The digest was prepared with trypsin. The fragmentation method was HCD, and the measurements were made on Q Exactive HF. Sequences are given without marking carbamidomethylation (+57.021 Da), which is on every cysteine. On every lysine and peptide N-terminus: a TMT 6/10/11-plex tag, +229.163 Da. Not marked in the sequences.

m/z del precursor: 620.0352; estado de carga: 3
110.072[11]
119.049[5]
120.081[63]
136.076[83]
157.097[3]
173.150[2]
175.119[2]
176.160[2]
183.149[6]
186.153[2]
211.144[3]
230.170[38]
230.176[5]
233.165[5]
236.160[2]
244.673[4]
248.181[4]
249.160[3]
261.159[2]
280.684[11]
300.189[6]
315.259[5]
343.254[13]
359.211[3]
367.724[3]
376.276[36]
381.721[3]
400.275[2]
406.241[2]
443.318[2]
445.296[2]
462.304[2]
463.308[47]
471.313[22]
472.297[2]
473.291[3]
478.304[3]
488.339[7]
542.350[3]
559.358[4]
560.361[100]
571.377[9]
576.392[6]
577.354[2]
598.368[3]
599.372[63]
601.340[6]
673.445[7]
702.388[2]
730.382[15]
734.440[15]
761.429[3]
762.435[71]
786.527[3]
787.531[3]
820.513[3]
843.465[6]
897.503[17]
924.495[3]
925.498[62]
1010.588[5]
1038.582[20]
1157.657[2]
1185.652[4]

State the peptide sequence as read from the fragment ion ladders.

For precursor m/z 620.0352 and charge 3+: neutral mass 1857.084 Da.

From a start of water plus a proton (19.018), the y ions read from the C-terminal end:
y1 376.276: +357.258 = K(+229.16)
y2 463.308: +87.032 = S
y3 560.361: +97.053 = P
y4 673.445: +113.084 = L/I
y5 820.513: +147.068 = F
Delta (MH+ - last y): 1037.58 = an open gap

We read the b series from the N-terminus, starting from a proton (1.007):
b1 343.254: +342.247 = L/I with the terminal +229.16
b2 471.313: +128.059 = Q
b3 599.372: +128.059 = Q
b4 762.435: +163.063 = Y
b5 925.498: +163.063 = Y
b6 1038.582: +113.084 = L/I
b7 1185.652: +147.070 = F

It matches LQQYYIFIPSK, which is 1857.081 Da by calculation. These steps cannot tell L from I.

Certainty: 99%
Assignments:
560.361  y3
136.076  Imm-Y
762.435  b4
120.081  Imm-F
599.372  b3
925.498  b5
463.308  y2
230.170  tag ion
376.276  y1
471.313  b2
1038.582  b6
897.503  a5
734.440  a4
343.254  b1
280.684  y3^2
571.377  a3
673.445  y4
183.149  IP-CO internal
233.165  IF-CO internal
1010.588  a6
315.259  a1
1185.652  b7
211.144  IP internal
542.350  y3-H2O
820.513  y5
1157.657  a7
443.318  a2
261.159  IF internal
445.296  y2-H2O